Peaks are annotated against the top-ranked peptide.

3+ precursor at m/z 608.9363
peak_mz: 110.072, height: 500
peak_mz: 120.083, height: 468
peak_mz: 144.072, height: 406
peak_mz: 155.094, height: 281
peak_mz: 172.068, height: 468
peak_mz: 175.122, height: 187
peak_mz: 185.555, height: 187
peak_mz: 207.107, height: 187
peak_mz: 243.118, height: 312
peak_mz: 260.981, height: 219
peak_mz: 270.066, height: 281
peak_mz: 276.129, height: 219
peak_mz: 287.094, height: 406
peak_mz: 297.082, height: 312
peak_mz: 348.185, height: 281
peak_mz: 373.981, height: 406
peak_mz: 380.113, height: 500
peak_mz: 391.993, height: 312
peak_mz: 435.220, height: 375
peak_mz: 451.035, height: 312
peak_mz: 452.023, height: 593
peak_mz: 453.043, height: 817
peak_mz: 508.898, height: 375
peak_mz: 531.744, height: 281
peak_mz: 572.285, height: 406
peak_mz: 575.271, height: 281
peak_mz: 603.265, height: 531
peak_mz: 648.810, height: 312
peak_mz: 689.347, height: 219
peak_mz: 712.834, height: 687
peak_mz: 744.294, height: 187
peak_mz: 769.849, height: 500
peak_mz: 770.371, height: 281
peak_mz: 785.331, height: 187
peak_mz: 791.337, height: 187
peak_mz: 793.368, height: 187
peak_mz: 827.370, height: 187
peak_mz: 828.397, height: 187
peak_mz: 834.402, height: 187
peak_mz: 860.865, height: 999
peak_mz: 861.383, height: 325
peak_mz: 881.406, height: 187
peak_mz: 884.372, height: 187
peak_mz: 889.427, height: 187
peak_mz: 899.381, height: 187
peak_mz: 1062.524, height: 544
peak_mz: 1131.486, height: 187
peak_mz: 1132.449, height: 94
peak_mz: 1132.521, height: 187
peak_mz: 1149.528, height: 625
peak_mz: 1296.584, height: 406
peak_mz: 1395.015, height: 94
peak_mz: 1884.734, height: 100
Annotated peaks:
mz,ion
348.185,y(3) +SNK
435.220,y(4) +S
572.285,y(5) +H
828.397,y(7) +QQ
531.744,y(9)^2 +SF
1149.528,y(10) +S
575.271,y(10)^2
1296.584,y(11) +F
648.810,y(11)^2
712.834,y(13)^2 +GA
769.849,y(14)^2 +N
827.370,y(15)^2 +D
287.094,b(3) +NGD
1132.521,y(10)-NH3
603.265,parent-NH3^3
110.072,imm H
120.083,imm F
Plausible peptides:
#1 NGDNGAFSSFQQHSSNK (almost certain, 99%)
PTMs: none
Elemental formula: C75H109N25O29
Error: +2.6 ppm
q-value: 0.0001

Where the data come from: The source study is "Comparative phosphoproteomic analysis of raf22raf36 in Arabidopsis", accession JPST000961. The sample was prepared from Arabidopsis thaliana. Protease for the digest: trypsin. The measurements were made on TripleTOF 5600.